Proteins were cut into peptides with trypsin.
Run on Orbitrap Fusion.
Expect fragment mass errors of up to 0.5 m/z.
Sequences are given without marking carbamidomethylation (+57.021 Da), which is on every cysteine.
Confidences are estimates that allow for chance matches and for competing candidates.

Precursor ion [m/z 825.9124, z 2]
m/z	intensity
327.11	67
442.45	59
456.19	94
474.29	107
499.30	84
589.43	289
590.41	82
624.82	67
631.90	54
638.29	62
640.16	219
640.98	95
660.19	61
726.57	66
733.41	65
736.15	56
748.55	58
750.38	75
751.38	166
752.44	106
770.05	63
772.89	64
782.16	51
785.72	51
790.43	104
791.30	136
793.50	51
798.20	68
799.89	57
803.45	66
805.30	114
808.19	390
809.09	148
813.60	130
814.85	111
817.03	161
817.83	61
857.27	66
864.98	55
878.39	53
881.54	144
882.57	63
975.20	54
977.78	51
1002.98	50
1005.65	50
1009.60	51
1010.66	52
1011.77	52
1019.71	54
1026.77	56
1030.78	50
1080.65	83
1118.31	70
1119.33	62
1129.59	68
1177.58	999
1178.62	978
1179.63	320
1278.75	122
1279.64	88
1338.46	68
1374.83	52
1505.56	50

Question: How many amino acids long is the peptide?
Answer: 14 residues.

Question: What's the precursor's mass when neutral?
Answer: 1649.810 Da, i.e. (m/z − 1.00728) × 2.

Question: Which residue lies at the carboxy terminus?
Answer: The residue is lysine (K).

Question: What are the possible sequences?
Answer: EGWTPAQMLDYVLK, 0.99

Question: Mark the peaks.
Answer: 750.38 (y_6), 881.54 (y_7), 1009.60 (y_8), 1080.65 (y_9), 1177.58 (y_10), 589.43 (y_10²⁺), 1278.75 (y_11), 640.16 (y_11²⁺), 474.29 (b_4), 1129.59 (b_10), 456.19 (b_4-H2O), 817.03 (p-H2O²⁺), 882.57 (y_7 13C), 1279.64 (y_11 13C)

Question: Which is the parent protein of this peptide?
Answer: Tyrosinase copper-binding domain-containing protein (KP509_03G064800, A0A8T2V7L2), residues 458 to 471.

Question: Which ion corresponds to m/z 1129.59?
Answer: The ion b_10 accounts for m/z 1129.59: the first 10 residues (EGWTPAQMLD), charge 1+.

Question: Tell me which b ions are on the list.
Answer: b4 and b10.